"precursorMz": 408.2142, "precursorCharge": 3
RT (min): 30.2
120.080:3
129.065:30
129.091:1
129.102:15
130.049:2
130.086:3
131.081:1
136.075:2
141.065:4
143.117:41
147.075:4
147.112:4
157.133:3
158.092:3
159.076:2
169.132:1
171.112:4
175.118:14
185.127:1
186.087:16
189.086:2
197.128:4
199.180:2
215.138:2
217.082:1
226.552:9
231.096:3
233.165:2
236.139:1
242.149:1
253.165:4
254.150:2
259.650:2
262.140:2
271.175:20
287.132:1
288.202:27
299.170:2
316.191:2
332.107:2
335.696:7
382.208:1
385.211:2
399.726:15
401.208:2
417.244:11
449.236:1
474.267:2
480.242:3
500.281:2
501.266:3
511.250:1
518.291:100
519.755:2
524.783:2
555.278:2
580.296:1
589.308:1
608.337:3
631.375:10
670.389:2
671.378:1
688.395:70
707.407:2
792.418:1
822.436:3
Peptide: LASEDVKAFDK
Estimated probability: 90%
Mods: none
Molecular formula: C54H87N13O19
Precursor mass error: -2.7 ppm
Explained intensity: 10%
Backbone bonds with an ion: 8 of 10
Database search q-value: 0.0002
Protein match: Methenyl tetrahydrofolate cyclohydrolase (Ferpe_1443, H9UDC1)
Measured neutral mass: 1221.621 Da
Fragment assignments: {"147.112": "y1 +K", "262.140": "y2 +D", "480.242": "y4 +AF", "608.337": "y5 +K", "707.407": "y6 +V", "822.436": "y7 +D", "519.755": "y9²⁺ +SE", "555.278": "y10²⁺ +A", "185.127": "b2 +LA", "401.208": "b4 +SE", "129.102": "y1-H2O", "130.086": "y1-NH3", "511.250": "y9-NH3²⁺", "254.150": "b3-H2O", "157.133": "a2", "120.080": "Imm-F"}

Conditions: The sample was sourced from Fervidobacterium pennivorans DSM 9078. Proteins were extracted by bead-beating, briefly run into SDS-PAGE as a single band, alkylated and digested with trypsin. Peptides were analysed on an Orbitrap Exploris 480 in data-dependent mode and quantified by spectral counting. Recorded for this sample: strain: DSM 9078; genome: CP003260. Digestion of the proteins employed trypsin. Run on Orbitrap Exploris 480.